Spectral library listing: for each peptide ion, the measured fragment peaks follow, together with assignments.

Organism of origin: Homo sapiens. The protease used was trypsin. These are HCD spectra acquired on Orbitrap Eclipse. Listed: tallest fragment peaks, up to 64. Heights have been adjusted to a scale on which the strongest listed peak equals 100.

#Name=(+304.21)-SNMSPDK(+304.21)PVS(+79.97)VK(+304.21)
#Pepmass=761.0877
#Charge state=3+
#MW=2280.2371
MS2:
110.071	16
181.615	22
230.169	48
232.176	10
233.179	20
305.214	62 whole tag
388.287	54
392.245	22 b1
451.319	82 y1
468.277	10
506.289	33 b2
517.267	8
526.272	14
550.387	20 y2
582.320	25
609.334	19 a3
619.409	34 y3-H3PO4
624.419	46 y6-H3PO4^2
633.424	10
637.329	38 b3
637.419	11
645.388	14 internal PDK(+304.21)
670.877	16
684.874	55 b7^2
695.403	14
696.366	15 a4
706.350	8 b4-H2O
711.947	11
718.477	13 y4-H3PO4
724.360	70 b4
728.426	88 precursor-H3PO4^3
730.458	24 y8-H3PO4^2
733.459	8
734.429	31
749.410	12
773.975	10 y9-H3PO4^2
782.935	9 b9^2
810.430	24
815.529	100 y5-H3PO4
817.445	11 b10-H3PO4^2
833.540	16
866.980	12 b11-H3PO4^2
936.439	69 b6
940.031	8
953.466	12
1003.057	10
1006.066	8
1011.073	11
1011.568	29
1012.067	43
1014.073	31
1014.574	44
1021.073	9
1023.078	10
1086.695	9
1087.693	10
1091.707	12
1092.711	13
1208.599	11
1212.617	8
1213.620	11
1862.985	8
1871.016	8
1873.023	14
Est. probability: 99%

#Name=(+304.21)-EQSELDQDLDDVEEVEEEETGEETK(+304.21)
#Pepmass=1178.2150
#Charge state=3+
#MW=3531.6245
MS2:
138.055	21
168.065	8
181.613	20
183.112	10
187.071	7 internal GE
187.107	10
195.076	11
201.123	33 internal LD-CO
204.086	7
213.086	18 internal ET-H2O
227.066	7
229.118	37 internal LD
230.170	14
231.097	14 internal ET
233.180	8
241.081	46 internal EE-H2O
244.092	23 internal DQ
259.092	44 internal EE
305.214	20 whole tag
312.155	7
324.118	8
340.149	15 internal ELD-H2O
342.092	17
342.129	9
344.144	16 internal DLD
352.113	9
358.160	13 internal ELD
359.119	23 internal DQD
370.123	11 internal EEE-H2O
380.693	8
388.134	7 internal EEE
388.287	8
406.261	8 a1
434.256	42 b1
451.319	58 y1
455.176	10
459.171	14 internal DLDD
472.203	14 internal LDQD
552.367	46 y2
562.315	37 b2
616.291	7
625.296	8
631.336	7 b3-H2O
649.346	30 b3
663.399	9 y3-H2O
681.409	28 y3
750.394	17 a4
760.378	10 b4-H2O
778.388	100 b4
810.451	11 y4
848.466	12
863.478	7 a5
867.472	37 y5
891.472	69 b5
968.519	23 y6
1006.498	63 b6
1097.559	10 y7
1134.555	24 b7
1226.601	7 y8
1249.583	38 b8
1362.667	10 b9
1477.692	7 b10
1478.697	7 b10+i
1592.719	13 b11
Est. probability: 99%

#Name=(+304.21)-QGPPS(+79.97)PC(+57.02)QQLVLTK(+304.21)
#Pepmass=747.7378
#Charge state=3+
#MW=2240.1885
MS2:
110.071	7
167.081	7
169.133	5
181.613	16
181.619	7
185.164	7
195.076	5
197.128	5
214.154	8 internal QL-CO
230.169	15
233.179	5
239.113	7
240.097	7
242.149	6 internal QL
257.124	11 internal QQ
258.090	8 internal PC(+57.02)
264.133	6
266.149	5
305.213	15 whole tag
353.181	6
377.213	7
386.148	10 internal PC(+57.02)Q
388.287	8
405.277	11 a1
411.742	64
417.226	5
425.740	63
433.272	62 b1
434.253	9
443.768	5
451.319	66 y1
460.251	8
468.763	6
490.293	100 b2
491.757	7
495.218	7
505.755	17
514.206	10 internal PC(+57.02)QQ
514.268	31
524.280	12
552.366	86 y2
562.350	6
565.821	9
569.784	34
578.297	20
578.798	22
587.346	21 b3
625.302	12
625.802	18
633.813	39
634.314	50
636.314	5
647.439	5 y3-H2O
665.450	76 y3
682.801	8
683.302	10
690.355	8
690.855	11
723.346	12
753.419	52 b5-H3PO4
764.518	42 y4
877.602	14 y5
1010.501	12 b7-H3PO4
1138.558	7 b8-H3PO4
Est. probability: 99%

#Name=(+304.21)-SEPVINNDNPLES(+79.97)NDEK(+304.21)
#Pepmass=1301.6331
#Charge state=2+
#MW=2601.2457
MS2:
113.921	4
113.931	4
113.955	4
120.349	4
120.375	6
120.383	4
143.210	4
152.301	4
152.306	4
152.370	4
169.133	7 internal PV-CO
173.286	5
181.616	100
183.149	4
197.128	7 internal PV
230.169	21
233.179	10
249.530	4
305.214	32 whole tag
308.159	4
364.251	12 a1
374.234	4
388.287	13
392.246	41 b1
395.202	5
404.281	4
451.319	31 y1
493.294	21 a2
503.277	11 b2-H2O
521.288	79 b2
562.350	9 y2-H2O
580.361	34 y2
618.341	24 b3
618.377	4
638.280	4
653.326	5 internal PVINND
689.413	42 a4
695.388	11 y3
717.409	60 b4
802.496	10 a5
809.431	10 y4
830.492	30 b5
878.452	15 y5-H3PO4
896.464	7
907.446	4
944.536	11 b6
989.480	13
1007.494	23 y6-H3PO4
1058.582	6 b7
1121.576	5
1173.601	18 b8
1199.615	4
1200.616	6
1217.629	37 y8-H3PO4
1218.632	41 y8-H3PO4+i
1235.636	6
1253.143	12
1259.648	5 a9
1287.646	12 b9
1288.650	17 b9+i
1314.668	5
1331.670	6 y9-H3PO4
1332.672	10 y9-H3PO4+i
1627.821	4
Est. probability: 99%